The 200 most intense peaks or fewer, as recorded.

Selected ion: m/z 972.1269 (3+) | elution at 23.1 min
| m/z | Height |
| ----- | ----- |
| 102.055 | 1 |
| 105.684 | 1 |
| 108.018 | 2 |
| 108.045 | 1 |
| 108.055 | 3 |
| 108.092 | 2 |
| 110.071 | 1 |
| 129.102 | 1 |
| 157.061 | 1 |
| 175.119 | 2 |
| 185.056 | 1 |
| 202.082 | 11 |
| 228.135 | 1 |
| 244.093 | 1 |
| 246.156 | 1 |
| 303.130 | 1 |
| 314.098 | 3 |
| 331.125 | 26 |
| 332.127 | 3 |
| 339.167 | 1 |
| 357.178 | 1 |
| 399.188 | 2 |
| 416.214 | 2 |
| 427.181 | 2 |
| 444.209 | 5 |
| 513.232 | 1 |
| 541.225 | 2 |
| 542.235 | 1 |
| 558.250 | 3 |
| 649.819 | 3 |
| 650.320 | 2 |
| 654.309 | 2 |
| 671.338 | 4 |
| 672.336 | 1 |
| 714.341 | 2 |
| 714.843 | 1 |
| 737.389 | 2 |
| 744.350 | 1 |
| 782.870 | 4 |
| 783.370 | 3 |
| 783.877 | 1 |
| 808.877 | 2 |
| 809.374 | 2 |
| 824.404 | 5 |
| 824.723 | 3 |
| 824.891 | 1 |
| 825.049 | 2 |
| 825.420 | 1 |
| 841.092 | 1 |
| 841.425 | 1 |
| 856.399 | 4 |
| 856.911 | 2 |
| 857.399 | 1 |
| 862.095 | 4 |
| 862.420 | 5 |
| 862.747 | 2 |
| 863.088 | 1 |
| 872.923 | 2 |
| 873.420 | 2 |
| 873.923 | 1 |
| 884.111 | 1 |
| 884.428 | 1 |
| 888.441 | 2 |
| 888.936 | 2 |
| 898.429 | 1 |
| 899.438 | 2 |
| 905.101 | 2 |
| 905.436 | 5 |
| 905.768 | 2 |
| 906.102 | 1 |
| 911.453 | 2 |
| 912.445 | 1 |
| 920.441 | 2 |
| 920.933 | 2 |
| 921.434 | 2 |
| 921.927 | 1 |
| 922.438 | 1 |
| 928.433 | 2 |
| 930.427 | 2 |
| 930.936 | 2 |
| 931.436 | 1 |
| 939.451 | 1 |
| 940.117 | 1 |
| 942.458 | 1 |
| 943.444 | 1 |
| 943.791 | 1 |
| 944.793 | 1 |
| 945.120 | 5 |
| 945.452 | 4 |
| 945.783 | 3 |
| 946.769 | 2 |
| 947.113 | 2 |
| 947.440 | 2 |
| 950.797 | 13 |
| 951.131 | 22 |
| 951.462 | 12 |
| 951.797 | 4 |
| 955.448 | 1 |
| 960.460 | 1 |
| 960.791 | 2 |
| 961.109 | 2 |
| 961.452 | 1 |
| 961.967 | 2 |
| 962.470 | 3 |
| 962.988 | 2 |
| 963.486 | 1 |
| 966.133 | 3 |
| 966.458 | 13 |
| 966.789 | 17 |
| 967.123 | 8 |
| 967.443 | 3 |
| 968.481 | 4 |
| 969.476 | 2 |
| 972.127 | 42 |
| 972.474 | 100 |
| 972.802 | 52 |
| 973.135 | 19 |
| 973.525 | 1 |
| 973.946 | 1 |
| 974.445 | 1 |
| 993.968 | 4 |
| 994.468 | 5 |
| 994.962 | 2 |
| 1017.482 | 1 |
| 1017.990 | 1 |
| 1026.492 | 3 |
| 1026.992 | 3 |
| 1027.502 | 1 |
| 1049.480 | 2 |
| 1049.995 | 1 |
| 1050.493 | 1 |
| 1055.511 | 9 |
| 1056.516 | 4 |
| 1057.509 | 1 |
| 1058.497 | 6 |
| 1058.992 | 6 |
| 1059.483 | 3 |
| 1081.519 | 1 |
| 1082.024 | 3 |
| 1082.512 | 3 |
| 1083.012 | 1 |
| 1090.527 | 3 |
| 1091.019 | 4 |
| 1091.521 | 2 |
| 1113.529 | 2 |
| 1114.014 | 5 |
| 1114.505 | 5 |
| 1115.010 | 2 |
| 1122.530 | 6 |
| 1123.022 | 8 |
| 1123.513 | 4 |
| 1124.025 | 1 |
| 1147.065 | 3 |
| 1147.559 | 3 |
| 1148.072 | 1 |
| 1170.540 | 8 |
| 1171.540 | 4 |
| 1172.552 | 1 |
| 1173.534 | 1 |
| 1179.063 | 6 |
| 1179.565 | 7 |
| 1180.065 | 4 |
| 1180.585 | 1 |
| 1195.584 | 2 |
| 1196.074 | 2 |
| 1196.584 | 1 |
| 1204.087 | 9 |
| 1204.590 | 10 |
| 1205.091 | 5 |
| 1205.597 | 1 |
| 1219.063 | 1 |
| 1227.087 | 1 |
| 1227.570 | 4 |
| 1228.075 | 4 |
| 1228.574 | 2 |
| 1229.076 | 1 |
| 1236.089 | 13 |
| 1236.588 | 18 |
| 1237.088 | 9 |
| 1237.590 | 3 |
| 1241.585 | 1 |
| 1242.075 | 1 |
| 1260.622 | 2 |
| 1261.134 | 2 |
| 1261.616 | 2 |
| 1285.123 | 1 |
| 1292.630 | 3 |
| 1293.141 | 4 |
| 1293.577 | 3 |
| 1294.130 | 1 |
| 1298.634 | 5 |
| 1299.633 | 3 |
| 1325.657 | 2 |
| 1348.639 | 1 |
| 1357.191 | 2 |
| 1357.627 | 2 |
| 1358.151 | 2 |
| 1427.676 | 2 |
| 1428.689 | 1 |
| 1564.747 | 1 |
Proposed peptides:
1) SNEINLQEFKM(+15.99)HEKDSGSSSYQIAR: 99%
Precursor error: +0.9 ppm
Backbone bonds with an ion: 19 of 24
Protein's organism: Akkermansia muciniphila
Ions assigned: 102.055 [Imm-E] | 110.071 [Imm-H] | 175.119 [y1] | 185.056 [b2-NH3] | 202.082 [b2] | 228.135 [internal IN] | 244.093 [internal NE] | 246.156 [y2] | 303.130 [a3] | 314.098 [b3-NH3] | 331.125 [b3] | 332.127 [b3 isotope] | 339.167 [internal NEI-H2O] | 357.178 [internal NEI] | 416.214 [a4] | 427.181 [b4-NH3] | 444.209 [b4] | 541.225 [b5-NH3] | 542.235 [internal KM(+15.99)HE] | 558.250 [b5] | 649.819 [y12++] | 650.320 [y12++ isotope] | 654.309 [b6-NH3] | 671.338 [b6] | 672.336 [b6 isotope] | 714.341 [y13++] | 714.843 [y13++ isotope] | 737.389 [y6] | 744.350 [b12++] | 782.870 [y14++] | 783.370 [y14++ isotope] | 783.877 [y14++ 2nd isotope] | 808.877 [b13++] | 809.374 [b13++ isotope] | 856.399 [y15++] | 872.923 [b14++] | 873.420 [b14++ isotope] | 873.923 [b14++ 2nd isotope] | 888.441 [y16-CH4SO++] | 888.936 [y16-CH4SO++ isotope] | 905.101 [y23+++] | 905.436 [y23+++ isotope] | 905.768 [y23+++ 2nd isotope] | 906.102 [y23+++ 3rd isotope] | 911.453 [y8] | 920.441 [y16++] | 928.433 [b8] | 930.427 [b15++] | 930.936 [b15++ isotope] | 931.436 [b15++ 2nd isotope] | 950.797 [p-CH4SO+++] | 951.131 [p-CH4SO+++ isotope] | 951.462 [p-CH4SO+++ 2nd isotope] | 951.797 [p-CH4SO+++ 3rd isotope] | 961.967 [y17-CH4SO++] | 962.470 [y17-CH4SO++ isotope] | 966.133 [p-H2O+++] | 966.458 [p-NH3+++] | 966.789 [p-NH3+++ isotope] | 967.123 [p-NH3+++ 2nd isotope] | 968.481 [y9] | 969.476 [y9 isotope] | 972.127 [p+++] | 973.946 [b16++] | 974.445 [b16++ isotope] | 993.968 [y17++] | 994.468 [y17++ isotope] | 994.962 [y17++ 2nd isotope] | 1026.492 [y18-CH4SO++] | 1026.992 [y18-CH4SO++ isotope] | 1027.502 [y18-CH4SO++ 2nd isotope] | 1049.480 [y18-H2O++] | 1049.995 [y18-NH3++] | 1050.493 [y18-NH3++ isotope] | 1055.511 [y10] | 1056.516 [y10 isotope] | 1058.497 [y18++] | 1058.992 [y18++ isotope] | 1090.527 [y19-CH4SO++] | 1113.529 [y19-H2O++] | 1114.014 [y19-NH3++] | 1122.530 [y19++] | 1123.022 [y19++ isotope] | 1147.065 [y20-CH4SO++] | 1147.559 [y20-CH4SO++ isotope] | 1170.540 [y11] | 1171.540 [y11 isotope] | 1172.552 [y11 2nd isotope] | 1179.063 [y20++] | 1179.565 [y20++ isotope] | 1180.065 [y20++ 2nd isotope] | 1204.087 [y21-CH4SO++] | 1204.590 [y21-CH4SO++ isotope] | 1205.091 [y21-CH4SO++ 2nd isotope] | 1205.597 [y21-CH4SO++ 3rd isotope] | 1227.087 [y21-H2O++] | 1227.570 [y21-NH3++] | 1228.075 [y21-NH3++ isotope] | 1228.574 [y21-NH3++ 2nd isotope] | 1229.076 [y21-NH3++ 3rd isotope] | 1236.089 [y21++] | 1236.588 [y21++ isotope] | 1237.088 [y21++ 2nd isotope] | 1237.590 [y21++ 3rd isotope] | 1260.622 [y22-CH4SO++] | 1261.134 [y22-CH4SO++ isotope] | 1292.630 [y22++] | 1293.141 [y22++ isotope] | 1298.634 [y12] | 1299.633 [y12 isotope] | 1348.639 [y23-NH3++] | 1427.676 [y13] | 1428.689 [y13 isotope] | 1564.747 [y14]

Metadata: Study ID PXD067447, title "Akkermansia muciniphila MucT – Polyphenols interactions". The sample was obtained from Akkermansia muciniphila ATCC BAA-835. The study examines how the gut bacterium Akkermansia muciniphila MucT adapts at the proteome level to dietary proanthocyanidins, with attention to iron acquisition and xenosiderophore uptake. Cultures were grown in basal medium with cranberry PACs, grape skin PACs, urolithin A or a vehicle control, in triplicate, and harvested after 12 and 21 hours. Proteins were proteolysed with trypsin. The instrument in this experiment was Orbitrap Exploris 480; ions were fragmented by HCD.